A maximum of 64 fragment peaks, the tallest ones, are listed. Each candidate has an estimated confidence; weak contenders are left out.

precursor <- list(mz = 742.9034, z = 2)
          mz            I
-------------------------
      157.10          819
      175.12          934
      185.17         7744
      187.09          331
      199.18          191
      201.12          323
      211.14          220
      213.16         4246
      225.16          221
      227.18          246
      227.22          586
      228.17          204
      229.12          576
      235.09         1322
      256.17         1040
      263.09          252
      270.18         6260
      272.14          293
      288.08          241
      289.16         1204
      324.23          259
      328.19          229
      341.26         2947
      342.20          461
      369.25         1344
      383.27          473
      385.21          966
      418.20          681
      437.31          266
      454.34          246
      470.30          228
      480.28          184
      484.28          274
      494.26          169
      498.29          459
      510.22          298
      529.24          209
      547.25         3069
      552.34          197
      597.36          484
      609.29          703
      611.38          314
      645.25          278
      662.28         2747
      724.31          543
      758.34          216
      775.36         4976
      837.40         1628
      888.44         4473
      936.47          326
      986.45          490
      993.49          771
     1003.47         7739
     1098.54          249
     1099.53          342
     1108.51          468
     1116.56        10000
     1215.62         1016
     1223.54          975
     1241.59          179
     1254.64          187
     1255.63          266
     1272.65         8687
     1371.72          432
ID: LVGVLDILDEENR (99%)
Modified residues: none | Chemical formula: C64H109N17O23 | Mass error: +2.7 ppm | Intensity explained: 86% | Organism: Danio rerio | Residues whose order the peaks leave open: none
Assigned peaks:
175.12 → y1
289.16 → y2
418.20 → y3
547.25 → y4
662.28 → y5
775.36 → y6
888.44 → y7
1003.47 → y8
1116.56 → y9
1215.62 → y10
1272.65 → y11
1371.72 → y12
213.16 → b2
270.18 → b3
369.25 → b4
597.36 → b6
272.14 → y2-NH3
529.24 → y4-H2O
645.25 → y5-NH3
758.34 → y6-NH3
986.45 → y8-NH3
1098.54 → y9-H2O
1099.53 → y9-NH3
1254.64 → y11-H2O
1255.63 → y11-NH3
185.17 → a2
341.26 → a4
157.10 → internal VG
199.18 → internal IL-CO
201.12 → internal LD-CO
227.18 → internal IL
229.12 → internal LD
256.17 → internal VGV
328.19 → internal VLD
342.20 → internal LDI
385.21 → internal GVLD

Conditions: Organism(s): Danio rerio. Digested with trypsin. Fragmentation: HCD.